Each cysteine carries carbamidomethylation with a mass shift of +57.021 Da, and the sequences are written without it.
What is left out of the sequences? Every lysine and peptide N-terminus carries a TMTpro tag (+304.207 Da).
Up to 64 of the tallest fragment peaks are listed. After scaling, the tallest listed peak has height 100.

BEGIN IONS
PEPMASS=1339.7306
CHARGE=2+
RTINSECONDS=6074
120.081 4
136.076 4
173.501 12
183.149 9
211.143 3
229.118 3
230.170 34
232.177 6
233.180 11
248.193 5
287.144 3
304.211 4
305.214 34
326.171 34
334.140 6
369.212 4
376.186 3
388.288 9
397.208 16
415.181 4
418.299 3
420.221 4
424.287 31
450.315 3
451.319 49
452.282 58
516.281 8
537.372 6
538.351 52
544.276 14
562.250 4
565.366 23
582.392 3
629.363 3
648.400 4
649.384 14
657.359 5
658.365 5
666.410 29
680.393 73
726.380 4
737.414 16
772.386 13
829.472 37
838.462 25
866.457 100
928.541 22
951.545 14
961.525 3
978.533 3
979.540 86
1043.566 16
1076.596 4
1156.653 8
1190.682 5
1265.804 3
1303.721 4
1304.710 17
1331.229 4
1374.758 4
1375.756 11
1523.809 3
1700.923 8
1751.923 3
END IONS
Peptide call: FLDGELPLDAFIDVYQSK, 0.99
Modified residues: only the fixed ones | Molecular formula: C113[13C]14H194N22[15N]4O36 | Calculated monoisotopic mass: 2677.4500 Da | Mass error: -1.3 ppm | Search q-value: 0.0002
Explained peaks: 866.46 = b5+, 979.54 = b6+, 680.39 = b3+, 452.28 = b1+, 538.35 = y2+, 451.32 = y1+, 829.47 = y4+, 326.17 = internal-PLD, 305.21 = whole tag, 424.29 = a1+, 666.41 = y3+, 838.46 = a5+, 565.37 = b2+, 928.54 = y5+, 1304.71 = b9+, 1043.57 = y6+, 737.41 = b4+, 397.21 = internal-GELP, 649.38 = y3-NH3+, 544.28 = internal-PLDAF, 951.55 = a6+, 183.15 = internal-LP-CO, 1156.65 = y7+, 334.14 = internal-DAF, 537.37 = a2+, 657.36 = internal-PLDAFI, 120.08 = F immonium, 1331.23 = precursor-NH3++, 1374.76 = y9+, 136.08 = Y immonium, 1303.72 = y8+, 1076.60 = b7+, 648.40 = y3-H2O+, 415.18 = internal-LDGE, 961.53 = b6-H2O+, 376.19 = internal-FID, 211.14 = internal-LP, 229.12 = internal-LD

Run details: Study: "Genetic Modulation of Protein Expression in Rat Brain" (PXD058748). Sampled organism(s): Rattus norvegicus. Sample conditions: material: whole brain. Digested with trypsin. Acquisition: HCD on Orbitrap Fusion.